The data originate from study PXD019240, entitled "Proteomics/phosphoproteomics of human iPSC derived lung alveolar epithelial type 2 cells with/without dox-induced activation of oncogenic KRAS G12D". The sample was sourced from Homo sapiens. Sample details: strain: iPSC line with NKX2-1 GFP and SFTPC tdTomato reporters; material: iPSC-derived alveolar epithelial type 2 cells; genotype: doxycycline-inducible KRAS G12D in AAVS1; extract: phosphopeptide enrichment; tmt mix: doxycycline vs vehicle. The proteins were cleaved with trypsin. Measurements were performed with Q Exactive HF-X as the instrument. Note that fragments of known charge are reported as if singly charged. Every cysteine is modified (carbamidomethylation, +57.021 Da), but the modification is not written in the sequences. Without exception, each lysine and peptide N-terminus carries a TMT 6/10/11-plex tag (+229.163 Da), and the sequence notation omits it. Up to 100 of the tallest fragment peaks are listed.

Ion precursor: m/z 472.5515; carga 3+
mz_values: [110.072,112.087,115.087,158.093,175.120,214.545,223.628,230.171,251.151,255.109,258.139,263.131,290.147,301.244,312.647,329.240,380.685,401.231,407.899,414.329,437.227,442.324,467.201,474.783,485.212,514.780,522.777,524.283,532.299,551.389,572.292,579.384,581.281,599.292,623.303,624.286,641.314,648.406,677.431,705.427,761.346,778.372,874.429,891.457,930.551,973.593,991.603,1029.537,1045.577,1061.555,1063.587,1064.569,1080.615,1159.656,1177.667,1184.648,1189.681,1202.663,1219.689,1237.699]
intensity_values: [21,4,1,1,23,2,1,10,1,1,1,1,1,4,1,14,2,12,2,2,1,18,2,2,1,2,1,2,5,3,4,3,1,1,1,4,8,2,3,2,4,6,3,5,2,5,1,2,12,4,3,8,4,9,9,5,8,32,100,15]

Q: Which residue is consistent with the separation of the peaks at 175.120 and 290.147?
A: They sit 115.027 apart, and that matches aspartate (D) (residue mass 115.027).

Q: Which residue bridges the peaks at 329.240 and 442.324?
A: The step is 113.084; leucine or isoleucine (L/I) has residue mass 113.084 and matches it.

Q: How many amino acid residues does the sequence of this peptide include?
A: 9 residues in total.

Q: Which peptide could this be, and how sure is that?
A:
1. VLHS[Phospho]GS[Phospho]RDR (99%)

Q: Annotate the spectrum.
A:
ion	m/z
y1	175.12
y2	290.15
y3 2+	223.63
b1	329.24
b2	442.32
b3	579.38
y1-NH3	158.09
y4-H3PO4 2+	258.14
y5-H3PO4	572.29
b4-H3PO4	648.41
b5-H3PO4	705.43
a1	301.24
a2	414.33
a3	551.39
imm(H)	110.07
imm(R-NH3)	112.09
cleaved tag	230.17

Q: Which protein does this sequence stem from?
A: Zinc finger CCCH domain-containing protein 13 (ZC3H13, Q5T200), residues 1227 to 1235.

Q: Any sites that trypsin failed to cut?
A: n = 1; after R7.